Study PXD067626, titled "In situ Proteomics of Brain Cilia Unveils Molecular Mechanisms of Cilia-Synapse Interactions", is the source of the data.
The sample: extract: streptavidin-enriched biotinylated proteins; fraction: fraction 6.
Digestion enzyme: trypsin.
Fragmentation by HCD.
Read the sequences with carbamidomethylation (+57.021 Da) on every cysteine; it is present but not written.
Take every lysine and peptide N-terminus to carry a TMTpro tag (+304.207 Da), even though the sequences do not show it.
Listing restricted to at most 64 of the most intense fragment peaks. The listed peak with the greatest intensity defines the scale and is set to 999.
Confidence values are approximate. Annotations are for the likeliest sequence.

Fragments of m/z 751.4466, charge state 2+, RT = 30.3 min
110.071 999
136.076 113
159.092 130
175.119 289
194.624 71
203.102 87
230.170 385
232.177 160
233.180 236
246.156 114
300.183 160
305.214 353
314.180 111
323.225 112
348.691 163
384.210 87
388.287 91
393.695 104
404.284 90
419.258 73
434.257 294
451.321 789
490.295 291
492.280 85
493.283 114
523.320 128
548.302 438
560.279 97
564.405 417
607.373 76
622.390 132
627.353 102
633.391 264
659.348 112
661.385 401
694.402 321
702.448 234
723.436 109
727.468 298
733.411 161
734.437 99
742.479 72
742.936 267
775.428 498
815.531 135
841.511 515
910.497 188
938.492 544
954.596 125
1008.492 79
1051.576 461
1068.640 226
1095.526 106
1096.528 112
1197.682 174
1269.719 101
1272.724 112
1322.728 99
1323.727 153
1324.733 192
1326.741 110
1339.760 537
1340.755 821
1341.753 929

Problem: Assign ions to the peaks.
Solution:
mz,ion
451.321,y1 +K
564.405,y2 +L
727.468,y3 +Y
841.511,y4 +N
954.596,y5 +I
1068.640,y6 +N
434.257,b1 +E
548.302,b2 +N
661.385,b3 +I
775.428,b4 +N
938.492,b5 +Y
1051.576,b6 +L
633.391,a3
910.497,a5
742.936,parent-NH3²⁺
136.076,immonium Y
305.214,intact tag

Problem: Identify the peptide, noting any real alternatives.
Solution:
1. ENINYLK - 0.99

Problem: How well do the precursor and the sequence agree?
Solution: Error -0.7 ppm vs. calculated m/z 751.4471.

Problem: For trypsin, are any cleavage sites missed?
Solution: None were missed.

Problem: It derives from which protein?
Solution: Acetyl-CoA carboxylase 2 (Acacb, E9Q4Z2), residues 2391 to 2397.